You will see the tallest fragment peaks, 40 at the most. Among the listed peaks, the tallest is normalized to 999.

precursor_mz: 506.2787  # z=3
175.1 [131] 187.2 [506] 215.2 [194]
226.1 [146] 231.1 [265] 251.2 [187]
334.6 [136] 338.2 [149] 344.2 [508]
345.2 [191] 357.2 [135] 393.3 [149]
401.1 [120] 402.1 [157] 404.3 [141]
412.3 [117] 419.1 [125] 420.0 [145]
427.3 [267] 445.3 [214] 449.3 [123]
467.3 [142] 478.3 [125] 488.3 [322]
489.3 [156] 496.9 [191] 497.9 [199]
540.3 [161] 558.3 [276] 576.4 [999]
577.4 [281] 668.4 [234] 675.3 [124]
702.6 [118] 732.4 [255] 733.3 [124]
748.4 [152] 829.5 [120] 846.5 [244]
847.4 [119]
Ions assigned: y(4) (404.3) | y(6) (576.4) | y(7) (675.3) | y(7)^2 (338.2) | y(8) (732.4) | y(9) (846.5) | b(2) (215.2) | b(4) (445.3) | b(5) (558.3) | b(7)^2 (393.3) | y(9)-NH3 (829.5) | b(5)-H2O (540.3) | a(2) (187.2) | y(6)+i (577.4) | y(8)+i (733.3) | y(9)+i (847.4)
Peptide: TLTEIINGVGDGTVK
ID confidence: 0.99
Modifications: none | Molecular formula: C65H113N17O24 | Calculated monoisotopic mass: 1515.8144 Da | Error: -0.1 ppm | Cleavages seen: 8 of 14 | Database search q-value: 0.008 | Order not shown by the fragments: T1-L2, T3-E4, G10-D11, G12-K15

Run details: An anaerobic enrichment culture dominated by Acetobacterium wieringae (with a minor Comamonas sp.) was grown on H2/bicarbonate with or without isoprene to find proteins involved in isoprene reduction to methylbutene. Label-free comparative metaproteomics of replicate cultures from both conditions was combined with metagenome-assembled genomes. Sample details: organism: enrichment culture (Acetobacterium wieringae and Comamonas sp.); material: cells; medium: H2/bicarbonate minimal medium; treatment: no isoprene; time: 10 days. Proteolytic enzyme: trypsin. Acquisition details: instrument Orbitrap Fusion Lumos, fragmentation HCD. Fragments were measured at unit resolution, so match them within 0.5 m/z.